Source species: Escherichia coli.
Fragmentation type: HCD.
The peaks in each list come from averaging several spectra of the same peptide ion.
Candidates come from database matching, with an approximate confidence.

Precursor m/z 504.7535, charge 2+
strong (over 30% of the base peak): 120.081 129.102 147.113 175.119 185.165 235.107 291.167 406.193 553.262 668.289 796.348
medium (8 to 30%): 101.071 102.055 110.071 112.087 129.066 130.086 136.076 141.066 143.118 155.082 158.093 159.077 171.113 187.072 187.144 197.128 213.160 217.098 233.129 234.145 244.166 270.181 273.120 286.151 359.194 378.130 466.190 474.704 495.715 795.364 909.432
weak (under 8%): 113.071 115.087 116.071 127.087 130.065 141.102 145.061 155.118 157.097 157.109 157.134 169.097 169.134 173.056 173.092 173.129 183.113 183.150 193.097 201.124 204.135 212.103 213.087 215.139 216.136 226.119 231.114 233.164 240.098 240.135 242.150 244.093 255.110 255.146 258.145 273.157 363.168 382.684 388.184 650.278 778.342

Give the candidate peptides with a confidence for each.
{"VLGAN(+0.98)FDGSK": "99%"}

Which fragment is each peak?
185.17 is a2; 120.08 is imm. F; 291.17 is y3; 796.35 is y8; 129.10 is y1-H2O; 147.11 is y1; 553.26 is y5; 406.19 is y4; 668.29 is y6; 213.16 is b2; 130.09 is y1-NH3; 171.11 is int(LG); 234.15 is y2; 101.07 is int(GA-CO); 159.08 is int(AN(+0.98)-CO); 129.07 is int(GA); 378.13 is int(N(+0.98)FD); 909.43 is y9; 187.07 is int(AN(+0.98)); 270.18 is b3; 143.12 is int(LG-CO); 650.28 is y6-H2O; 778.34 is y8-H2O; 388.18 is y4-H2O; 216.14 is y2-H2O; 173.06 is int(DG); 273.16 is y3-H2O; 244.09 is int(GAN(+0.98)); 145.06 is int(GS); 242.15 is int(LGA)

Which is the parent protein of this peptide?
Catalase-peroxidase (katG, P13029), residues 618 to 627.